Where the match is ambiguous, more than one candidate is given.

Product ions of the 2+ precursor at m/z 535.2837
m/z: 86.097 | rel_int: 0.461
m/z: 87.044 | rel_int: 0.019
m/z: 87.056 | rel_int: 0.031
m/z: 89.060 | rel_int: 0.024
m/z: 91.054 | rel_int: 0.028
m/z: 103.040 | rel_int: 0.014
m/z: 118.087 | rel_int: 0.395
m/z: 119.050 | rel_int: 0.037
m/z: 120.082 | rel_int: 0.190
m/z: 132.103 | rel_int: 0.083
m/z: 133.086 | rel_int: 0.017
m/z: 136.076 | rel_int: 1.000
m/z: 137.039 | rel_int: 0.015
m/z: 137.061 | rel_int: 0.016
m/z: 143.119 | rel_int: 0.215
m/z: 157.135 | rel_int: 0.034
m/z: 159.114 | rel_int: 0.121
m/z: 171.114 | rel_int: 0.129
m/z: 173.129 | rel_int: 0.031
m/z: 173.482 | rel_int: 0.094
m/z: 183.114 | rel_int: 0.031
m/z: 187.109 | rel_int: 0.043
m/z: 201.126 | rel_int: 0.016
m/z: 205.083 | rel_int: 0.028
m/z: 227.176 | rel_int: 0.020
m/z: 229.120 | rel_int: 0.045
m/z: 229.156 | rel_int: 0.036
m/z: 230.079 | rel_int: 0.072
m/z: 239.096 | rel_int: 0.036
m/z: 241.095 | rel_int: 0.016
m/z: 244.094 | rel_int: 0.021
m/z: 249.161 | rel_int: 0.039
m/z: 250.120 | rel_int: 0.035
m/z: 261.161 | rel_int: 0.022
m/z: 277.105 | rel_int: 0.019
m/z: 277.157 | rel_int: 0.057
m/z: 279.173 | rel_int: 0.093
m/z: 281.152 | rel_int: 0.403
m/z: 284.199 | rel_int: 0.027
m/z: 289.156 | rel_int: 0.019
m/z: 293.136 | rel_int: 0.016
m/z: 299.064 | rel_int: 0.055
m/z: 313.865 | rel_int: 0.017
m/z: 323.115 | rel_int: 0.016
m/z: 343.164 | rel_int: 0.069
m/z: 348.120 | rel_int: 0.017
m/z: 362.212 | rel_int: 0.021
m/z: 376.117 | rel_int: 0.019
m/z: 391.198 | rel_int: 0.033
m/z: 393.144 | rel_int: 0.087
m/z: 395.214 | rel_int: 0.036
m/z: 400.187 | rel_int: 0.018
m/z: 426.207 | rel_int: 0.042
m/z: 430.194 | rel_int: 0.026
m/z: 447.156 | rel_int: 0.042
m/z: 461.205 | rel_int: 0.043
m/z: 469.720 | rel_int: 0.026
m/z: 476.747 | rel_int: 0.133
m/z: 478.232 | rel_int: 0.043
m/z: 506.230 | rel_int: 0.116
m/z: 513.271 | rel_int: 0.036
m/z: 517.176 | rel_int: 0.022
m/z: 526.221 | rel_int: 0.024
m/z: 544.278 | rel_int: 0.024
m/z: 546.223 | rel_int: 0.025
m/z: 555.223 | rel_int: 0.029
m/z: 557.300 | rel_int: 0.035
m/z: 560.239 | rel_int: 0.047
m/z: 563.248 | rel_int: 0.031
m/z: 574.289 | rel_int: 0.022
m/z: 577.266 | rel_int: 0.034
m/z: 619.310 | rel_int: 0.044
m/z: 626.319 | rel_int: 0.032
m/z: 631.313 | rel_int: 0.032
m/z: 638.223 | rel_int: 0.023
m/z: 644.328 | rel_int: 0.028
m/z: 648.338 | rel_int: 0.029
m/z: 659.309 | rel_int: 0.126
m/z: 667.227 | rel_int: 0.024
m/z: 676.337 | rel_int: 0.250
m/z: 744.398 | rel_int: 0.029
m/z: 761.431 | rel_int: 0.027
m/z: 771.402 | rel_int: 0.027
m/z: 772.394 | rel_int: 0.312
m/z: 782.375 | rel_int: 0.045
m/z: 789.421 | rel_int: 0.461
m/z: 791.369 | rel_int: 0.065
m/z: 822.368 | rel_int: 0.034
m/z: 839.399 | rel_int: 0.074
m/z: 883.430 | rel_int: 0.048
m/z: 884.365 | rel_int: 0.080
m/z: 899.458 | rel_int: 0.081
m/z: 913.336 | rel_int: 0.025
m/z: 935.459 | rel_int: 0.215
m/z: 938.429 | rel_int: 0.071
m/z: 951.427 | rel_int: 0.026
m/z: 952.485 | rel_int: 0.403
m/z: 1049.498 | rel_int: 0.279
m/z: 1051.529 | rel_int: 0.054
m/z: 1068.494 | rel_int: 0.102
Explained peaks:
* 136.08 = Y immonium
* 86.10 = L/I immonium
* 789.42 = b7
* 281.15 = y2
* 952.49 = b8
* 118.09 = y1
* 772.39 = b7-NH3
* 676.34 = b6
* 143.12 = a2
* 935.46 = b8-NH3
* 171.11 = b2
* 659.31 = b6-NH3
* 506.23 = internal-IDNY
* 393.14 = internal-DNY
* 899.46 = y7
* 230.08 = internal-DN
* 343.16 = internal-IDN
* 277.16 = internal-YL
* 229.12 = internal-ID
* 249.16 = internal-YL-CO
* 513.27 = b5
* 557.30 = y4
* 391.20 = internal-NYL
* 87.06 = N immonium
* 648.34 = a6
* 284.20 = b3
* 771.40 = b7-H2O
* 201.13 = internal-ID-CO
Top candidate: AVIDNYLYV
ID confidence: very high
Next best: nothing close
Modified residues: none | Formula: C51H76N10O15 | Error: +3.4 ppm | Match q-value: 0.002 | Taxon: Homo sapiens | Precursor neutral mass: 1068.553 Da | Stretches of unproven order: A1-V2, D4-N5
Further peaks fit a co-eluting peptide: SVNETLM(+15.99)FL [z=2] - y1 132.10, b2 187.11, y2 279.17, y3 426.21, b4 430.19, b6 644.33, b7 791.37, y7 883.43

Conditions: The sample was sourced from Homo sapiens. The study characterises the HLA class I immunopeptidome of an Ewing sarcoma cell line expressing HLA-A*02:01 to find presented epitopes of the tumour-associated antigen LOXHD1. Cells were analysed before and after interferon gamma exposure, and the eluted peptides were fractionated into pools before LC-MS. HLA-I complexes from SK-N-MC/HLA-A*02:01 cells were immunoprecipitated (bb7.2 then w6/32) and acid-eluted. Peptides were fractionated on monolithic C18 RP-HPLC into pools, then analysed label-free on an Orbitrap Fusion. Sample conditions: run type: fraction series; strain: SK-N-MC expressing HLA-A*02:01; material: cells; health: Ewing sarcoma; treatment: untreated; extract: HLA class I peptides (bb7.2 immunoprecipitation); fraction: 7. Measurement was carried out with no protease digestion. The instrument used was Orbitrap Fusion.